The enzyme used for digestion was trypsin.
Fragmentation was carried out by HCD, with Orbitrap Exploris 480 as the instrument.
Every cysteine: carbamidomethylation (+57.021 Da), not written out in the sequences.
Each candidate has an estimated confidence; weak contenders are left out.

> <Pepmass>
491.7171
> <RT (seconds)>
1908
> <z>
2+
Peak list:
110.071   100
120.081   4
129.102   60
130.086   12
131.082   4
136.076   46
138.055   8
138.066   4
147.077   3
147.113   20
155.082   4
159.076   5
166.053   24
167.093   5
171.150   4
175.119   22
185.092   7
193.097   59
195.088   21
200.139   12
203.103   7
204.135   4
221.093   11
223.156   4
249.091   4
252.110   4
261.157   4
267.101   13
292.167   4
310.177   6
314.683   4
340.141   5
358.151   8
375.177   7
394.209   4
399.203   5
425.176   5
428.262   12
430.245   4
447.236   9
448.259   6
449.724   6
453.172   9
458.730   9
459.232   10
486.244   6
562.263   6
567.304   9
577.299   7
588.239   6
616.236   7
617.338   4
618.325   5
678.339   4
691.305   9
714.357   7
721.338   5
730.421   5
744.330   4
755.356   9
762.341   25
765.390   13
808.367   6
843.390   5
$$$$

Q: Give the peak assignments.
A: [(110.07, "immonium H"), (129.10, "y1-H2O"), (130.09, "y1-NH3"), (136.08, "immonium Y"), (147.11, "y1"), (193.10, "a2"), (221.09, "b2"), (292.17, "y2-H2O"), (310.18, "y2"), (447.24, "y3"), (453.17, "int(AEDH)"), (562.26, "y4"), (691.31, "y5"), (744.33, "y6-H2O"), (762.34, "y6")]

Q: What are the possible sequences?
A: GYAEDHYK
Posterior probability: 99%

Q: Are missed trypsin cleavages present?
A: No.

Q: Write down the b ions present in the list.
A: b2.

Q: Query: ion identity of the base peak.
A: m/z 110.071 is immonium H: the immonium ion of histidine.